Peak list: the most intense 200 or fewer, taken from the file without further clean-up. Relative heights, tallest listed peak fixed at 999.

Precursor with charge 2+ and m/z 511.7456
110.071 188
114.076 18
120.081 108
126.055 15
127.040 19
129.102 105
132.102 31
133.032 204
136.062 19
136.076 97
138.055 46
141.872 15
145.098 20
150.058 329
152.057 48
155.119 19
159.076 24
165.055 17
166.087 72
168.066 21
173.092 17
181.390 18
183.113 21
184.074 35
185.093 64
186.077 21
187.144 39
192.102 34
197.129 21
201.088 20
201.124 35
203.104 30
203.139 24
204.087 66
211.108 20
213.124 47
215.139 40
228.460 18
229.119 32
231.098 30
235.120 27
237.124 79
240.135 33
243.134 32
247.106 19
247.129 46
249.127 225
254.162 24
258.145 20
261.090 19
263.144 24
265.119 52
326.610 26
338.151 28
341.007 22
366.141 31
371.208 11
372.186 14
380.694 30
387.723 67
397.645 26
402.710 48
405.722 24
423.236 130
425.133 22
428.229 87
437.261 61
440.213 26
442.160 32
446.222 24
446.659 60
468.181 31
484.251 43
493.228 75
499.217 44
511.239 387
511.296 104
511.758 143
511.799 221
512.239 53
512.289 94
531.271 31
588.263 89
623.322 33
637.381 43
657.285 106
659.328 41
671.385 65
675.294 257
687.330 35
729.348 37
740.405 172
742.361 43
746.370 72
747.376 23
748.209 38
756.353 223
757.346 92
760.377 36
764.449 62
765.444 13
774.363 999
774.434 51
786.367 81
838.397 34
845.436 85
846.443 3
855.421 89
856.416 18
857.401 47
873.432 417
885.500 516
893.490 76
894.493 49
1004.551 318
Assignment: KENTDSVVM
Estimated confidence: secure, 99%
Modifications: none; Monoisotopic mass: 1021.4750 Da; Cleavages seen: 7 of 8; Protein: CCAAT/enhancer-binding protein zeta (CEBPZ, Q03701); Species: Homo sapiens; Order not shown by the fragments: K1-E2
Peak labels: 150.058 (y1) | 237.124 (b4++) | 240.135 (b2-H2O) | 249.127 (y2) | 258.145 (b2) | 338.151 (b6++) | 372.186 (b3) | 588.263 (b5) | 657.285 (b6-H2O) | 675.294 (b6) | 746.370 (a7) | 747.376 (a7 isotope) | 756.353 (b7-H2O) | 774.363 (b7) | 845.436 (a8) | 846.443 (a8 isotope) | 855.421 (b8-H2O) | 873.432 (b8)

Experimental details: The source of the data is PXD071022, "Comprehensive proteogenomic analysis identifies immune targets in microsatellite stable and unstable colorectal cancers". The origin of the sample is Homo sapiens. Conditions of this sample: material: primary tumor tissue (large intestine); clinical group: colorectal adenocarcinoma; extract: HLA class I peptides (W6/32 immunoprecipitation). The experiment did not involve protease digestion of the sample. Instrument used: Orbitrap Ascend.